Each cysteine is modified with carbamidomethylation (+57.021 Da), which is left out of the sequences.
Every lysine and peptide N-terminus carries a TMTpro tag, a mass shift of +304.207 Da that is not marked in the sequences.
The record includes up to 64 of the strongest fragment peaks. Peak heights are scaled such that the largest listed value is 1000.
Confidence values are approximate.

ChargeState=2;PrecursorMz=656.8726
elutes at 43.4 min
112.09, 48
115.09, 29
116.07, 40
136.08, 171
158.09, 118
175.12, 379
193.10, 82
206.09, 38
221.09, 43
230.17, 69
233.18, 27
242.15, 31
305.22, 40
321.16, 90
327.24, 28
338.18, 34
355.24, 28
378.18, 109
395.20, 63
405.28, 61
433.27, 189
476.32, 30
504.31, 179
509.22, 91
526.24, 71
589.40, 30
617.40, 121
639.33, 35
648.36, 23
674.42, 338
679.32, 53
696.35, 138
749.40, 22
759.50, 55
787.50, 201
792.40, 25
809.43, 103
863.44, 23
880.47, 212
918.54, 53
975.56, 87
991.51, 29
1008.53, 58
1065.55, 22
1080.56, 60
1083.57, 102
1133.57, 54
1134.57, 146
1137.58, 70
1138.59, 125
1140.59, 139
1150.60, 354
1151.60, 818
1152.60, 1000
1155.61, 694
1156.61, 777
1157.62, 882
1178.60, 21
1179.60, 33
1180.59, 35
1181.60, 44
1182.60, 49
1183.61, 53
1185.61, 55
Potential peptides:
1. QAIGLMGYR, 99%
Formula: C52[13C]7H98N14[15N]2O15S | Precursor error: +1.0 ppm | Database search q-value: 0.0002 | Source protein: Grancalcin (GCA, P28676) | Residues: 146-154 | Taxon: Homo sapiens | Stretches of unproven order: none
Fragment matches:
175.12  y1
674.42  b4
880.47  y8
787.50  b5
433.27  b1
504.31  b2
136.08  imm Y
696.35  y6
617.40  b3
158.09  y1-NH3
378.18  y3-NH3
809.43  y7
509.22  y4-NH3
321.16  y2-NH3
975.56  b7
526.24  y4
395.20  y3
405.28  a1
759.50  a5
918.54  b6
679.32  y6-NH3
112.09  imm R-NH3
305.22  whole tag
639.33  y5
338.18  y2
242.15  internal AIG
476.32  a2
589.40  a3
355.24  internal AIGL
792.40  y7-NH3
863.44  y8-NH3
648.36  prec-NH3^2+

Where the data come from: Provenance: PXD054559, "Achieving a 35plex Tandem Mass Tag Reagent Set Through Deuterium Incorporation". Material from Homo sapiens was analysed. The enzyme used for digestion was trypsin. Fragmentation by HCD.